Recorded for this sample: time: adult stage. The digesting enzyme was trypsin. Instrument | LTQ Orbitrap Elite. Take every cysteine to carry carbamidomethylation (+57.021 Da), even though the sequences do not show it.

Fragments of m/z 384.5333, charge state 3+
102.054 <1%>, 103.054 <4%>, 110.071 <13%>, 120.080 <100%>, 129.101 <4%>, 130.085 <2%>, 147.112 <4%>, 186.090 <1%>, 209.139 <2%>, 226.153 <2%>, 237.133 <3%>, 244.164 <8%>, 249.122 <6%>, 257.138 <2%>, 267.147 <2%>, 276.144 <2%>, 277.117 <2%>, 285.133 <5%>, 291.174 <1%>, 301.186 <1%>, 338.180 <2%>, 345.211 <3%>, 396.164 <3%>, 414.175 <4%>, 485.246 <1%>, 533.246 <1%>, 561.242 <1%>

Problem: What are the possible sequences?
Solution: {"FFEFHVTPK": "95%"}

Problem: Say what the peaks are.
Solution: 147.112 -> y1, 244.164 -> y2, 345.211 -> y3, 291.174 -> y5^2, 129.101 -> y1-H2O, 130.085 -> y1-NH3, 226.153 -> y2-H2O, 267.147 -> a2, 209.139 -> internal HV-CO, 237.133 -> internal HV, 249.122 -> internal FE-CO, 257.138 -> internal FH-CO, 277.117 -> internal FE, 285.133 -> internal FH, 338.180 -> internal HVT, 396.164 -> internal EFH-H2O, 414.175 -> internal EFH, 561.242 -> internal FEFH, 102.054 -> imm. E, 110.071 -> imm. H, 120.080 -> imm. F

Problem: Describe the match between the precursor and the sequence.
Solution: Using the theoretical m/z of 384.5343, one obtains an error of -2.7 ppm.

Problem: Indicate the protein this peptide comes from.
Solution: Basement membrane-specific heparan sulfate proteoglycan core protein (CLF_102536, G7YN43, Clonorchis sinensis), residues 3769 to 3777; it is shared, with other genes numbering 1.

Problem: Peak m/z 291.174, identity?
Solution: m/z 291.174 = y5^2; the last 5 residues (HVTPK), charge 2+.

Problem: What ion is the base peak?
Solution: At m/z 120.080 the ion is imm. F, which denotes the immonium ion of phenylalanine.